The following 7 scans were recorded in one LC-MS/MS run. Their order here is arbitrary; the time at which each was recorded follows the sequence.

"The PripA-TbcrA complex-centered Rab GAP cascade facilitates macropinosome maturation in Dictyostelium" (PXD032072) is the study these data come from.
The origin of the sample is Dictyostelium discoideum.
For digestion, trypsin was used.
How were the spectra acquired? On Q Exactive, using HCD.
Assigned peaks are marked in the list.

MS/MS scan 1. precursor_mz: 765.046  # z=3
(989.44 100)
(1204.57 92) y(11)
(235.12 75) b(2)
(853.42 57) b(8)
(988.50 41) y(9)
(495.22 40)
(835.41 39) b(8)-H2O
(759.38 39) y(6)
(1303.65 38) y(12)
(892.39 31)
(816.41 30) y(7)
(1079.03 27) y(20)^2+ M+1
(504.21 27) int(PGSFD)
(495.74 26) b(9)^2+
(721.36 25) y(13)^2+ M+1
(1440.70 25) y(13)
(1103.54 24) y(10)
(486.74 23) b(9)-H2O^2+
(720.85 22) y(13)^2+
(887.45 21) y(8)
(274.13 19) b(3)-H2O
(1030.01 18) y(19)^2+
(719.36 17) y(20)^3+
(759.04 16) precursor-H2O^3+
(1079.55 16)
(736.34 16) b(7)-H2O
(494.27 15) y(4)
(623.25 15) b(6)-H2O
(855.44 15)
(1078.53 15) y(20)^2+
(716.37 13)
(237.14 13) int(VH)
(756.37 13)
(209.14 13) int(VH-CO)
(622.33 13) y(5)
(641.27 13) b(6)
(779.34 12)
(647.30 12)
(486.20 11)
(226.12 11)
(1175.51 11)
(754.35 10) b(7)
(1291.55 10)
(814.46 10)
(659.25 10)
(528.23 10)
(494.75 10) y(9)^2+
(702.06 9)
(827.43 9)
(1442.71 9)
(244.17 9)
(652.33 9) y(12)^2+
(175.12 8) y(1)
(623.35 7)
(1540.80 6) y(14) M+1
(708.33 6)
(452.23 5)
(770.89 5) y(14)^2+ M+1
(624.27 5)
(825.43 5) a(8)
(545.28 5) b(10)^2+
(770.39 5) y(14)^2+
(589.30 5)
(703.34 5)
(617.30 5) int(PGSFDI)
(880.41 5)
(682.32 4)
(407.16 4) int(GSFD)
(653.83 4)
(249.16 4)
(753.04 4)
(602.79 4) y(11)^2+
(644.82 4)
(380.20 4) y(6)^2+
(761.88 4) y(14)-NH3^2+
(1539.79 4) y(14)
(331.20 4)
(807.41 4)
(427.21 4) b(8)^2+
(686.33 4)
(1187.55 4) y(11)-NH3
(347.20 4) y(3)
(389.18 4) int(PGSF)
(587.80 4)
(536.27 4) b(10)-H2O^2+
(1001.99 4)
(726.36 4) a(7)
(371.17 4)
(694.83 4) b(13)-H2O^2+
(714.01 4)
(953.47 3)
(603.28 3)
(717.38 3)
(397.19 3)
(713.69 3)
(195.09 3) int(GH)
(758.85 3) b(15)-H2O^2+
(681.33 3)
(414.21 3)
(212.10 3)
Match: HPGSFDIVHVTDTAGHQFATR
How sure: 99%
Likely also present: LYQEGGMPQGGGMPGGMSNDSPK, charge 3, m/z 765.67; its peaks: y(2) 244.17, y(3) 331.20, y(6) 647.30, b(7) 779.34, y(9) 892.39, y(10) 989.44, y(14) 1291.55
RT: 40.8 min

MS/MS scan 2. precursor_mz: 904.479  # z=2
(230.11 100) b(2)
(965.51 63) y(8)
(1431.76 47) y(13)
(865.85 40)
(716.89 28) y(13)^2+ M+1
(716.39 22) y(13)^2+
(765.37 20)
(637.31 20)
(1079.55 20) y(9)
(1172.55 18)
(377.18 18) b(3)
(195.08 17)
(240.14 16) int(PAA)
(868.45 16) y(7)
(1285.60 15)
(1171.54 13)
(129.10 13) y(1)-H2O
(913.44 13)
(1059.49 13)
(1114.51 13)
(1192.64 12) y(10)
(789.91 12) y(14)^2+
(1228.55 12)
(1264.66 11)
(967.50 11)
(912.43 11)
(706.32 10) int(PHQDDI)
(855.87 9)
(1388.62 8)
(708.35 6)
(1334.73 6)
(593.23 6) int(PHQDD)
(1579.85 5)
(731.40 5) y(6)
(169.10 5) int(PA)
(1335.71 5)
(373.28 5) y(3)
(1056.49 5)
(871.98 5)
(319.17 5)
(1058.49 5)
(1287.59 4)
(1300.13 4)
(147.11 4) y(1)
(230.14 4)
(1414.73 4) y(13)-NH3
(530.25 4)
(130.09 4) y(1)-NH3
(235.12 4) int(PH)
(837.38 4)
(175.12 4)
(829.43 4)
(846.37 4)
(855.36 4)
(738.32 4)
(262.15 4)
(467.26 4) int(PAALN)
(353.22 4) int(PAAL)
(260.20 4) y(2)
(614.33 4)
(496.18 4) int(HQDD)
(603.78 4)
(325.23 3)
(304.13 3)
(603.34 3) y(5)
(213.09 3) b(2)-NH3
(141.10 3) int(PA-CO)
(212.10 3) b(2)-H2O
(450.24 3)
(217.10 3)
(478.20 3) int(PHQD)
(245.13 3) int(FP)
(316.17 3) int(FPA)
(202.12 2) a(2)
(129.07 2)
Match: TQFPAALNPHQDDILK
How sure: 99%
RT: 45.8 min

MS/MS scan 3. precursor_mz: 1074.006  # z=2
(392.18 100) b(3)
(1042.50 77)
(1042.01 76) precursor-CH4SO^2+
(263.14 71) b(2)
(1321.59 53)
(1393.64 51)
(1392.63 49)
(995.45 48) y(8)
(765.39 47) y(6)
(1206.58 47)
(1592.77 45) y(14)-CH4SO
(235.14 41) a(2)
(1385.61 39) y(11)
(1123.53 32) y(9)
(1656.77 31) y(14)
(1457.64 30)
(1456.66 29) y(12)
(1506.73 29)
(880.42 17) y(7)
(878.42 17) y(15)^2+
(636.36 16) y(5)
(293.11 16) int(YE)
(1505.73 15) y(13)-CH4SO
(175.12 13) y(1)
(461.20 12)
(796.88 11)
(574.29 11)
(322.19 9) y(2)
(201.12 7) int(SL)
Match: VYEVSLADM(+15.99)KDDESQVFR
How sure: 99%
RT: 44.7 min

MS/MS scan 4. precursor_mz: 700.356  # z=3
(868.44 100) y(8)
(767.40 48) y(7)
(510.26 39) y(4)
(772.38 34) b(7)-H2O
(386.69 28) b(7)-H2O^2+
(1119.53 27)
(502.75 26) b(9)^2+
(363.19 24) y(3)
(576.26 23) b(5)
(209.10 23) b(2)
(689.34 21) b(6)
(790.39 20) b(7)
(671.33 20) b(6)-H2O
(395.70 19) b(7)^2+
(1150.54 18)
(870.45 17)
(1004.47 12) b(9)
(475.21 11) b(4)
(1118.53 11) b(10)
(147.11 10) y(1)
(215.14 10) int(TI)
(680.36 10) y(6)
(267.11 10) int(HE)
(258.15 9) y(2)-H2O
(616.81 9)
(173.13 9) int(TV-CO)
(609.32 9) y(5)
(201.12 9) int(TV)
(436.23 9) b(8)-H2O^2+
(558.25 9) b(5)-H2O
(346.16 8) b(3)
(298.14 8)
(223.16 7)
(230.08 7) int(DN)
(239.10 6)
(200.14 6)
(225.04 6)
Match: AHHETITVDNITSAVFSEK
How sure: 99%
RT: 47.1 min

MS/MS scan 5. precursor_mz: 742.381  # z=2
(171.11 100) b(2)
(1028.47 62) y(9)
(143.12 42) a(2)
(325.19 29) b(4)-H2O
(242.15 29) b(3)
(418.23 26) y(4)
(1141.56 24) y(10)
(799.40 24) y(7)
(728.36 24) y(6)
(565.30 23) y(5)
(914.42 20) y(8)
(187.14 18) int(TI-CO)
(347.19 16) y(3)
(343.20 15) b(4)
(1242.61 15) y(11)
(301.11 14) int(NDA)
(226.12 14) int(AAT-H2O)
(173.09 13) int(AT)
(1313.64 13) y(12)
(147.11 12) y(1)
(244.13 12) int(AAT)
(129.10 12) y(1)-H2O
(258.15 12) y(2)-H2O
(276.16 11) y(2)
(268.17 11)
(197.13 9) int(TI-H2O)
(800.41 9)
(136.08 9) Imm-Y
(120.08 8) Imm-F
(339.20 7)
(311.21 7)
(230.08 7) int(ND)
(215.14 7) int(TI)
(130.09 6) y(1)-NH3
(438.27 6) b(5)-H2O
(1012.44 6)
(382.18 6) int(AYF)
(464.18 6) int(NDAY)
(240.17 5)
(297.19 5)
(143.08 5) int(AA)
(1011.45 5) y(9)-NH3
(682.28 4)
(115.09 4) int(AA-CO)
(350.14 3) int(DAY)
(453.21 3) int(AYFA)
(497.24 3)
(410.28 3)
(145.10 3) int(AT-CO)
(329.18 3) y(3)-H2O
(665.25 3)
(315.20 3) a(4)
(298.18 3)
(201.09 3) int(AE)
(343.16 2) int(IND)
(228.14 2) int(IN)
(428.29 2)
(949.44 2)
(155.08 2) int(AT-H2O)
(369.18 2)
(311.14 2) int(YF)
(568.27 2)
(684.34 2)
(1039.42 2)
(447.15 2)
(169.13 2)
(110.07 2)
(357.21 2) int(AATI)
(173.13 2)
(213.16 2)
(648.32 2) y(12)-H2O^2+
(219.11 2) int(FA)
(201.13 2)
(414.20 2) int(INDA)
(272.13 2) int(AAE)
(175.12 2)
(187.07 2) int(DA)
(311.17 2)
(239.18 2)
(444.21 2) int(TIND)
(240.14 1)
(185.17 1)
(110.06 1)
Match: VAATINDAYFAAEK
How sure: 99%
RT: 42.2 min

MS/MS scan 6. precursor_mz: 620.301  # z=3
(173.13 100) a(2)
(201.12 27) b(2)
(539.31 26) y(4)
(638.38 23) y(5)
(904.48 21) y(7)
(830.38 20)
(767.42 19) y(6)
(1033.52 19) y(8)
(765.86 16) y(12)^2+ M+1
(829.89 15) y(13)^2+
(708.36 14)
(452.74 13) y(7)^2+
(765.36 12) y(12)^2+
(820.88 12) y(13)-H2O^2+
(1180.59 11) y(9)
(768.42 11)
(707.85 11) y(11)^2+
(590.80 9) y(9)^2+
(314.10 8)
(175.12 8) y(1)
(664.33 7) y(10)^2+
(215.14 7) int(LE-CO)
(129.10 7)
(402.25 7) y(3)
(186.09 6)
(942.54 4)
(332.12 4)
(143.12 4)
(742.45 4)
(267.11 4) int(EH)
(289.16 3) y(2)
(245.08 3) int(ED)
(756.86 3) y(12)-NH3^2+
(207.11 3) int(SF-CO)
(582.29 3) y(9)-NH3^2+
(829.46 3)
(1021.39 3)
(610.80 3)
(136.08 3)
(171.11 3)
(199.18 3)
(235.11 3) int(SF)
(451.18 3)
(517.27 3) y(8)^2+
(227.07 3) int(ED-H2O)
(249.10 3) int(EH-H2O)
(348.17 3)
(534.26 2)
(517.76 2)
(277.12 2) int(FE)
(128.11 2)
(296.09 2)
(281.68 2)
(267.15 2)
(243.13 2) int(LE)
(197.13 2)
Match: SLEDSFFEHEVHLNR
How sure: 99%
RT: 46.4 min

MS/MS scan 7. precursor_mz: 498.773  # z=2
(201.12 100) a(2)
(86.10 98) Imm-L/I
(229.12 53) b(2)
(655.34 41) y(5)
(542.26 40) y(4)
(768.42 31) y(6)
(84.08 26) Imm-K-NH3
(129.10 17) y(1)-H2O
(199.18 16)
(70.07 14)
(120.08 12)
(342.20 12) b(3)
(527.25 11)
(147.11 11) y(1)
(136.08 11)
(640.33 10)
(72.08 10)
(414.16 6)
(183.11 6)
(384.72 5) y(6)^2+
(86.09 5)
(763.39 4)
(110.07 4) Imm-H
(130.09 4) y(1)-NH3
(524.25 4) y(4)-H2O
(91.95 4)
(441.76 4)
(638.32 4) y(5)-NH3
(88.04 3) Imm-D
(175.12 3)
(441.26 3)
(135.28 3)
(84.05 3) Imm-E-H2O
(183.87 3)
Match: IDLLHEEK
How sure: 90%
RT: 32.5 min